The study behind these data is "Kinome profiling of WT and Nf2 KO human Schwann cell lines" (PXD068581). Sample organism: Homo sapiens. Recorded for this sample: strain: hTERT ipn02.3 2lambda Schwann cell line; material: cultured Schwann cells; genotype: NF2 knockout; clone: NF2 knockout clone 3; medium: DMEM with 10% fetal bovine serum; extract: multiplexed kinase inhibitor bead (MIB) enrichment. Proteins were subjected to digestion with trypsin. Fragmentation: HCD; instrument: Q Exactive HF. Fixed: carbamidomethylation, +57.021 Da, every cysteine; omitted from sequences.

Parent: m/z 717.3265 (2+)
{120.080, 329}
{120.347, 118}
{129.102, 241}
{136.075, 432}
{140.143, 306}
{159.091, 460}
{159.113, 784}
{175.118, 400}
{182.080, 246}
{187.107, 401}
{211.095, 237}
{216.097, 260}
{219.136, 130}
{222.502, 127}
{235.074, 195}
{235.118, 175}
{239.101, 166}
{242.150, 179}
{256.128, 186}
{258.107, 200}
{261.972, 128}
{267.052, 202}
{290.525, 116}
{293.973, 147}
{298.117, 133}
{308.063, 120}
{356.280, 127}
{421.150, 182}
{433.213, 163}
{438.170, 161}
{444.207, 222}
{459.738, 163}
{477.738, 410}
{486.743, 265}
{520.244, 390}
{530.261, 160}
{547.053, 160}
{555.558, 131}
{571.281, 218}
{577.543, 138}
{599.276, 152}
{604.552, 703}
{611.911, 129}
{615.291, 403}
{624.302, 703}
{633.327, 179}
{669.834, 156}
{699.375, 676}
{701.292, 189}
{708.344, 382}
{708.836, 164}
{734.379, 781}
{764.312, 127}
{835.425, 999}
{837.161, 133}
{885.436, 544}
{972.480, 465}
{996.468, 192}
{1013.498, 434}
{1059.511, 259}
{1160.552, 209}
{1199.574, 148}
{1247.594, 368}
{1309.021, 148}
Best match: M[+15.9949]SWQGEPQEAVR
Conf.: 0.80
Alternatives: none
Precursor neutral mass: 1432.638 Da
Fragment matches: 159.091 (immonium W), 175.118 (y1), 235.074 (b2), 421.150 (b3), 699.375 (y6), 885.436 (y8), 996.468 (y9-NH3), 1013.498 (y9), 1199.574 (y10)